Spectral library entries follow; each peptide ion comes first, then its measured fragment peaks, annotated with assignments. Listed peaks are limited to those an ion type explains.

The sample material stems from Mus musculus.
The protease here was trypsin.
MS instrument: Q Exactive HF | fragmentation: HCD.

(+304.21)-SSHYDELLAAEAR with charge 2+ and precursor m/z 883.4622
110.072 <6> imm H, 175.120 <15> y1+, 246.157 <57> y2+, 305.216 <10> whole tag, 392.248 <10> b1+,
479.284 <6> b2+, 512.242 <60> b6++, 517.275 <9> y5+, 568.784 <32> b7++, 616.341 <36> b3+,
743.445 <34> y7+, 872.488 <100> y8+, 894.433 <11> b5+, 969.508 <8> y9-H2O+, 970.489 <7> y9-NH3+,
987.514 <14> y9+, 1023.473 <10> b6+, 1150.580 <14> y10+, 1287.635 <13> y11+, 1374.666 <8> y12+
Posterior probability: 0.99